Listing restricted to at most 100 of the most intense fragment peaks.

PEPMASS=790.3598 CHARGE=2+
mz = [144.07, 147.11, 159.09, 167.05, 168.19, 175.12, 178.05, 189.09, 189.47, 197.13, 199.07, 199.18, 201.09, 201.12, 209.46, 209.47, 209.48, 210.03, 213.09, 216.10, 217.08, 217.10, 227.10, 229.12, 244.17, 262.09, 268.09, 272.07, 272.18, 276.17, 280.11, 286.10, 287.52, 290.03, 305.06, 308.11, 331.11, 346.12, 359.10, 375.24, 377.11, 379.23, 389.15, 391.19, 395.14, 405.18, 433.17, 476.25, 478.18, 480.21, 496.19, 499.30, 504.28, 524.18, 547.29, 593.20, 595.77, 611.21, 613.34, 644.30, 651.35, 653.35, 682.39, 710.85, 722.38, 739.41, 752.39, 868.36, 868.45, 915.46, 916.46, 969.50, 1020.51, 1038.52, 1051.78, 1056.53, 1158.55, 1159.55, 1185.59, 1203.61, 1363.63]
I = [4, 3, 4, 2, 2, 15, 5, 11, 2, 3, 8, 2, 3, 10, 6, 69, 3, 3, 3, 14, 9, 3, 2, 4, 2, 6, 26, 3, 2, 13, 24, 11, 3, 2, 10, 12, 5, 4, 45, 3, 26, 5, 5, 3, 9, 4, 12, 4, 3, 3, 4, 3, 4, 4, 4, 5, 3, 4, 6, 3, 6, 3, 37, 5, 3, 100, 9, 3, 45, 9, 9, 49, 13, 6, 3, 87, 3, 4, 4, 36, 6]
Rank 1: DTC(cam)FSTEGPN(-nh3)LVTR
Match confidence: 0.70
Runners-up: other (prob. 0.30)
Neutral mass: 1578.705 Da
Peak annotations:
* 739.41 = y7
* 1056.53 = y10
* 969.50 = y9
* 868.45 = y8
* 359.10 = b3-H2O
* 682.39 = y6
* 1203.61 = y11
* 377.11 = b3
* 280.11 = int C(cam)F-CO
* 175.12 = y1
* 276.17 = y2
* 308.11 = int C(cam)F
* 189.09 = a2
* 201.12 = int VT
* 217.08 = b2
* 395.14 = int C(cam)FS
* 199.07 = b2-H2O
* 262.09 = int TC(cam)
* 1363.63 = y12
* 1038.52 = y10-H2O
* 593.20 = b5-H2O
* 1185.59 = y11-H2O
* 496.19 = a4
* 611.21 = b5
* 524.18 = b4
* 476.25 = y9-H2O^2+
* 375.24 = y3
* 722.38 = y7-NH3

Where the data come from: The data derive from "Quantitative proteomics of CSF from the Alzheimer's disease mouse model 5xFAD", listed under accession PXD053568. The sample was prepared from Mus musculus. Conditions of this sample: material: cerebrospinal fluid. Proteolysis was carried out with trypsin. MS/MS on Q Exactive HF, fragmentation by HCD.